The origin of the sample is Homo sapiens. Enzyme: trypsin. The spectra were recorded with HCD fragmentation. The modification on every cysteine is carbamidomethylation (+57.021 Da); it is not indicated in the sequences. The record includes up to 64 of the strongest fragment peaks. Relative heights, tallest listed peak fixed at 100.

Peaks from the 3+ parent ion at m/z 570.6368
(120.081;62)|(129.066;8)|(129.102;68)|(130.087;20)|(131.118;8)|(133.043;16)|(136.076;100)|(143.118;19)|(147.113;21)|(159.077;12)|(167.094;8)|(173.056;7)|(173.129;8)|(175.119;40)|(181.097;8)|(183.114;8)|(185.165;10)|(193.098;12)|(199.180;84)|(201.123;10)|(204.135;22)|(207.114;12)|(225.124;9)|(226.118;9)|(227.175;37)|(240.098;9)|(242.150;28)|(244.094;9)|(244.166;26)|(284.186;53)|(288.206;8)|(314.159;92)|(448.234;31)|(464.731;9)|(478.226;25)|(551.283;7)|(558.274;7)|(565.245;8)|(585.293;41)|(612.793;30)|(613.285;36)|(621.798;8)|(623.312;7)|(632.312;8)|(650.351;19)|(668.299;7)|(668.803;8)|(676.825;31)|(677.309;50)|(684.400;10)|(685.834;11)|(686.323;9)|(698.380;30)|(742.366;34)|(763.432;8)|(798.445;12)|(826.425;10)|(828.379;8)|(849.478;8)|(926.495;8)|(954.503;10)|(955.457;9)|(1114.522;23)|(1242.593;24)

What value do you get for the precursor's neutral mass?
1708.889 Da, obtained as 3 × (m/z − 1.00728).

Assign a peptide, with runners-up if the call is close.
LIIQQCQQLHCLR, probability 99%

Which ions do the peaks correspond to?
y1 (175.119), y2 (288.206), y3 (448.234), y4 (585.293), y5 (698.380), y6 (826.425), y7 (954.503), y8 (1114.522), y9 (1242.593), y9(2+) (621.798), y10(2+) (685.834), y11(2+) (742.366), b2 (227.175), y9-17(2+) (613.285), y10-17(2+) (677.309), b10-17(2+) (623.312), a2 (199.180), imm C(cam) (133.043)

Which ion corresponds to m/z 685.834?
Ion y10(2+) is the peak at m/z 685.834: the last 10 residues (QQCQQLHCLR), charge 2+.

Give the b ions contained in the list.
b2.

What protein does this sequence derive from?
Baculoviral IAP repeat-containing protein 1 (NAIP, Q13075), residues 1254 to 1266.

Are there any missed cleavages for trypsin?
No missed sites.